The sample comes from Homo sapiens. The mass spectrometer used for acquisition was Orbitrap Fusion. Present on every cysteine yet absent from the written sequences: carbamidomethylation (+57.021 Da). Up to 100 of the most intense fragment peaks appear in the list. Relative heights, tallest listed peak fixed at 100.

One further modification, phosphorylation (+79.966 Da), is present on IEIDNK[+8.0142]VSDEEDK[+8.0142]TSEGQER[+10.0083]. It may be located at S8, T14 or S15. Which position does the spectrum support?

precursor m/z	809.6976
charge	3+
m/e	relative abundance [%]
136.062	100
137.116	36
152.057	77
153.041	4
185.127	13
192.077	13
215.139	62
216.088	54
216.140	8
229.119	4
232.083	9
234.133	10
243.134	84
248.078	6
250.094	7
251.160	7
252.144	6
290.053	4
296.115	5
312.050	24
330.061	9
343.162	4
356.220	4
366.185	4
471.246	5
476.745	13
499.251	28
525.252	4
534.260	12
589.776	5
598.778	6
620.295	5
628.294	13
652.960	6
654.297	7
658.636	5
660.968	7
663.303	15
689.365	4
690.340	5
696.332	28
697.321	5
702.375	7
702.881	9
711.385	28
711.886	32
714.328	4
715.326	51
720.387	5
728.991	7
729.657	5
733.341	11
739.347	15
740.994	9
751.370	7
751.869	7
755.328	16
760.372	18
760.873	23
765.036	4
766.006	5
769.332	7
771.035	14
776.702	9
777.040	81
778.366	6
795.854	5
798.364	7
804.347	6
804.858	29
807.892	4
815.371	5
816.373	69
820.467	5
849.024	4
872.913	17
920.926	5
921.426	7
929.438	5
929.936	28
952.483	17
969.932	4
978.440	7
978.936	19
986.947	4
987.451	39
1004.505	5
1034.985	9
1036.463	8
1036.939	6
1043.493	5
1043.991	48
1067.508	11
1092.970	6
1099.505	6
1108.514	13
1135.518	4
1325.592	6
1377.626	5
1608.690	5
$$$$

IEIDNK[+8.0142]VS[+79.9663]DEEDK[+8.0142]TSEGQER[+10.0083], with S8 as the site. The evidence from y11^2 at 663.303, y7 at 816.373 and y8 at 952.483 fits S8 and not T14. When tested against y6 at 715.326, y7 at 816.373 and y8 at 952.483, the placement at S8 holds and the placement at S15 does not.

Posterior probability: 0.99
Marked peaks:
185.127 → y1
215.139 → a2
216.140 → a2 iso1
229.119 → int. ID
243.134 → b2
251.160 → int. NK[+8.0142]
252.144 → int. DK[+8.0142]
343.162 → int. IDN
356.220 → b3
366.185 → int. DNK[+8.0142]
471.246 → b4
476.745 → y8^2
499.251 → y4
525.252 → y9-H2O^2
534.260 → y9^2
589.776 → y10-H2O^2
598.778 → y10^2
628.294 → y5
654.297 → y11-H2O^2
663.303 → y11^2
697.321 → y6-H2O
715.326 → y6
728.991 → y18^3
755.328 → y13-H3PO4^2
777.040 → p-H3PO4^3
798.364 → y7-H2O
804.858 → y14-H3PO4^2
807.892 → b14-H3PO4^2
816.373 → y7
820.467 → b7
872.913 → y15-H3PO4^2
929.936 → y16-H3PO4^2
952.483 → y8
978.936 → y16^2
1004.505 → b9-H3PO4
1043.991 → y18-H3PO4^2
1067.508 → y9
1092.970 → y18^2
1108.514 → y19-H3PO4^2
1325.592 → y11
1377.626 → b12-H3PO4